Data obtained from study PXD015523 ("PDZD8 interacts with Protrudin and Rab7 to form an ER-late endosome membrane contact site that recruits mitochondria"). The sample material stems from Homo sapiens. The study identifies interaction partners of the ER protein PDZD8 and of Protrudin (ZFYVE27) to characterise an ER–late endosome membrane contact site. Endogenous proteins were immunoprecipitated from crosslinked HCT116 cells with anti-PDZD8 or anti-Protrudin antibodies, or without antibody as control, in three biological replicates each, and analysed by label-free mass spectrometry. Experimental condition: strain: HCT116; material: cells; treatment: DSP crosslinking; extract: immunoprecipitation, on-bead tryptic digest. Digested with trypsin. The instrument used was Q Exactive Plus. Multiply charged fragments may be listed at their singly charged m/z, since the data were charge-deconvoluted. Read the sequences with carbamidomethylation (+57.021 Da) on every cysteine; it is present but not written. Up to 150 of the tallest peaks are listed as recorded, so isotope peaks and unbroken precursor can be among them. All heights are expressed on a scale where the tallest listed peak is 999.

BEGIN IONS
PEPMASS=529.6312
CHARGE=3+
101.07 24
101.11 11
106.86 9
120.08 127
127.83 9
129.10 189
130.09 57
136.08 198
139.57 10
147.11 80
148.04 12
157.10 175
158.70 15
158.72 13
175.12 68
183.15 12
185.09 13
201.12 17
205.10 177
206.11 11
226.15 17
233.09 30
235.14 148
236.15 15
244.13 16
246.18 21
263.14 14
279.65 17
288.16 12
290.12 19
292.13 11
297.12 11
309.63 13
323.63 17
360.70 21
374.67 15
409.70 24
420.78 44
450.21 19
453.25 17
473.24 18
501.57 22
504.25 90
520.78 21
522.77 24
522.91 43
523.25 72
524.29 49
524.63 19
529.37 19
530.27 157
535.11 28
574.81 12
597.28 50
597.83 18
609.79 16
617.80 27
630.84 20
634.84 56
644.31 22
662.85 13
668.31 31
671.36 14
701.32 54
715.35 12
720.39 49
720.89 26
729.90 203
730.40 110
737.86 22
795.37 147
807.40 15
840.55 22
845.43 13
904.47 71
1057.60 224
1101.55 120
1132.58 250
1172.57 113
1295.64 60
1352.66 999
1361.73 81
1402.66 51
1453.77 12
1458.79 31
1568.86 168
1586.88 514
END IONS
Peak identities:
- y1, 147.11
- y2, 246.18
- y6, 720.39
- y6^2, 360.70
- y8, 904.47
- y11^2, 630.84
- y12, 1361.73
- y13, 1458.79
- y13^2, 729.90
- b2, 226.15
- b11^2, 597.83
- b12^2, 671.36
- b13^2, 720.89
- y1-H2O, 129.10
- y1-NH3, 130.09
- b12-NH3^2, 662.85
- a1, 101.11
- p, 1586.88
- imm(F), 120.08
- y13^2 13C, 730.40
Call: KPTLDKPSPETFVK
Estimated confidence: 0.99
Modified residues: none
Formula: C73H119N17O22
Calculated monoisotopic mass: 1585.8716 Da
Precursor error: +0.1 ppm
Intensity explained: 28%
Backbone bonds with an ion: 8 of 13
Species: Homo sapiens
Observed mass: 1585.872 Da
Residues the ladder does not order: L4-K6, P7-S8, P9-T11